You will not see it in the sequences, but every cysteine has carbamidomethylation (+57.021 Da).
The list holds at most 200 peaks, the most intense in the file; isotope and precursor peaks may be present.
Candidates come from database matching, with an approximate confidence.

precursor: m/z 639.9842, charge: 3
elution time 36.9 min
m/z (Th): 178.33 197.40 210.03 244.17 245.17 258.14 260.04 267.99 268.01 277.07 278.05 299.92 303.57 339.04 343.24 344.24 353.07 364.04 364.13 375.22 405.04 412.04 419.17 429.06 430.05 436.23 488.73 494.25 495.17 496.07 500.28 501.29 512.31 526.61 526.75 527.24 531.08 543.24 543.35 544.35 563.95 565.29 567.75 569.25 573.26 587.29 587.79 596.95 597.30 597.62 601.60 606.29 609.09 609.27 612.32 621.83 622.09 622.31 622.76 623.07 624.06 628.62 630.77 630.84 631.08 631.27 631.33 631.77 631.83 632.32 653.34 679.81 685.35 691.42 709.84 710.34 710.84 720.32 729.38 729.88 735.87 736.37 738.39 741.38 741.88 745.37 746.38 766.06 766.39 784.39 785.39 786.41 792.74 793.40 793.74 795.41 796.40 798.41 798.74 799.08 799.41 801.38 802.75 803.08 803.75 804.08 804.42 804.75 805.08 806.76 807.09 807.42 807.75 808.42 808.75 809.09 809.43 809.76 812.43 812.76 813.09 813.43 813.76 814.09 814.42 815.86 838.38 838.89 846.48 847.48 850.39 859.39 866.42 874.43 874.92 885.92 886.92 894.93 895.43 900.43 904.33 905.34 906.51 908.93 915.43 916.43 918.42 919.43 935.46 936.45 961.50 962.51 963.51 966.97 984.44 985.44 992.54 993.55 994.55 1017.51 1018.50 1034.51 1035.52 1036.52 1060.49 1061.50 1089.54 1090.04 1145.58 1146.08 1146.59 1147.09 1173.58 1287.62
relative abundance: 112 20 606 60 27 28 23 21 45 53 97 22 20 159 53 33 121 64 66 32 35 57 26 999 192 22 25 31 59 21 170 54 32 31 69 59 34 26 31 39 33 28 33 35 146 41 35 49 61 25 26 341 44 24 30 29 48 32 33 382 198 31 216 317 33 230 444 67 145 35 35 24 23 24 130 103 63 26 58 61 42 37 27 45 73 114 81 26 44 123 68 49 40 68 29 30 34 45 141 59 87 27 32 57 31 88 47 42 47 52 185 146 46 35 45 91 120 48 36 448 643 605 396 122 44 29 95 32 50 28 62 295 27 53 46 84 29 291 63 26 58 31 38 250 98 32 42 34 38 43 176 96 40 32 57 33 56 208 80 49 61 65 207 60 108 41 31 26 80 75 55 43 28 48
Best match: VAAGADLFGEEINMPQQK
How sure: 45%
Identified fragments:
500.28 → y4
631.33 → y5 +M
745.37 → y6 +N
494.25 → y8(2+) +EI
587.29 → y10(2+) +GE
874.43 → y16(2+)
1060.49 → b11
1173.58 → b12 +I
1287.62 → b13 +N
258.14 → y2-NH3
801.38 → y14-H2O(2+)
784.39 → b9-H2O
1145.58 → a12
501.29 → y4 13C
587.79 → y10(2+) 13C
785.39 → b9-H2O 13C
1061.50 → b11 13C
1146.59 → a12 13C

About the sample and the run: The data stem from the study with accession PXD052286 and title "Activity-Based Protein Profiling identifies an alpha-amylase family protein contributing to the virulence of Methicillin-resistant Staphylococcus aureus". The biological material was derived from Staphylococcus aureus. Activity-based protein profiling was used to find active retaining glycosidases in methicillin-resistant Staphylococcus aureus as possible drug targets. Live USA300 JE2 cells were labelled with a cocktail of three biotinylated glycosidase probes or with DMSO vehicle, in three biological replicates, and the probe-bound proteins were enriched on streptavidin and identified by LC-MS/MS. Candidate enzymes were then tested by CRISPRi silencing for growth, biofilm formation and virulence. Recorded for this sample: strain: USA300 JE2; material: cells; medium: tryptic soy agar with 100 mM MgCl2; time: 24 h growth; extract: streptavidin enrichment of probe-labelled proteins. Protease for the digest: trypsin. Fragmentation was carried out by CID, with LTQ Orbitrap as the instrument.